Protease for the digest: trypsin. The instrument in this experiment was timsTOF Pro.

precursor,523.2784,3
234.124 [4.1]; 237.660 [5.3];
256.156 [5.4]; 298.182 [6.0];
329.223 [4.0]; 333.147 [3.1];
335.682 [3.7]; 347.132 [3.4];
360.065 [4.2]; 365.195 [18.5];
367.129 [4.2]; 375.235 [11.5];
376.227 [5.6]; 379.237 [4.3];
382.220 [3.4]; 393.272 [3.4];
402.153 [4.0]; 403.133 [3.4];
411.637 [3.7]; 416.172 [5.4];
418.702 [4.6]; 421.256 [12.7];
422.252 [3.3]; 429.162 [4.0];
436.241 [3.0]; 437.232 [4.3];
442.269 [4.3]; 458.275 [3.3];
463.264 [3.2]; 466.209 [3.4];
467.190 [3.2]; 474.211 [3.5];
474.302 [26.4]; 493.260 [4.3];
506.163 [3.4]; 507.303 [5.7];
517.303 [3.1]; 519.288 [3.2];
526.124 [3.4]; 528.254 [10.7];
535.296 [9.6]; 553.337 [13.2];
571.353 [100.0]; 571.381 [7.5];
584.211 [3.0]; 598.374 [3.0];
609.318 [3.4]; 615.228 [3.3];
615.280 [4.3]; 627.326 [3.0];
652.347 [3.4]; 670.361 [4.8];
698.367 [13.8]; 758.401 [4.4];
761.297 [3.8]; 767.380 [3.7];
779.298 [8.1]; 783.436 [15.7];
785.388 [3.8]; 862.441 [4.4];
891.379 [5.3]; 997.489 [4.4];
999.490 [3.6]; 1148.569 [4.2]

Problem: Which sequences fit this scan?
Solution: AVLHNYSPDPVTVR
Confidence: high

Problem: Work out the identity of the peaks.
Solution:
* 375.235 = y3
* 474.302 = y4
* 237.660 = y4++
* 571.353 = y5
* 783.436 = y7
* 421.256 = b4
* 535.296 = b5
* 698.367 = b6
* 785.388 = b7
* 997.489 = b9
* 553.337 = y5-H2O
* 767.380 = b7-H2O
* 507.303 = a5
* 365.195 = int LHN
* 528.254 = int LHNY

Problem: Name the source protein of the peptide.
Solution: Complement C3-like (LOC116042833, A0A8C9X3F2, Sander lucioperca), residues 849 to 862.